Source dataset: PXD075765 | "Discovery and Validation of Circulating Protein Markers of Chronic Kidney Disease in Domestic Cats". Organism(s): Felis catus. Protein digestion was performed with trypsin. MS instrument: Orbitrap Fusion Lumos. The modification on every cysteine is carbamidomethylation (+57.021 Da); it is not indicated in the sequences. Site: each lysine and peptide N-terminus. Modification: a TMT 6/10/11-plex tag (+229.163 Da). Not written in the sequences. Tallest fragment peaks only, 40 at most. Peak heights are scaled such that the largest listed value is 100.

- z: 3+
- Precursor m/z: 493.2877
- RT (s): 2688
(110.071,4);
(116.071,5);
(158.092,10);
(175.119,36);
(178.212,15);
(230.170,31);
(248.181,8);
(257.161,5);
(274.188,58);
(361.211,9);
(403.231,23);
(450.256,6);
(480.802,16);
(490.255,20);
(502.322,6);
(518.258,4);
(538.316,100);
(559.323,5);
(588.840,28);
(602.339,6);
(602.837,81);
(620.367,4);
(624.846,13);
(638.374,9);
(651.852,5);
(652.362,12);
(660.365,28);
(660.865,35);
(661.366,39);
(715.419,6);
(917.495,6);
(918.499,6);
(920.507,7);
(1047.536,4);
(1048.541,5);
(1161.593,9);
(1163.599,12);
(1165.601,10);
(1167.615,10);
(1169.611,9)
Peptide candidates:
1. MELKDEVR [99%]
Modifications: only the fixed ones | Molecular formula: C58[13C]8H114N14[15N]2O19S | Monoisotopic mass: 1476.8376 Da | Precursor mass error: +2.5 ppm | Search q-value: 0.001 | Organism: Felis catus | Order not fixed by the main ion series: L3-K4
Fragment ions:
  158.09 y1-NH3
  175.12 y1
  230.17 tag ion
  257.16 y2-NH3
  274.19 y2
  361.21 b1
  403.23 y3
  480.80 b4^2
  490.26 b2
  518.26 y4
  538.32 b5^2
  559.32 y7^2
  602.34 internal-KDE
  602.84 b6^2
  715.42 internal-ELKD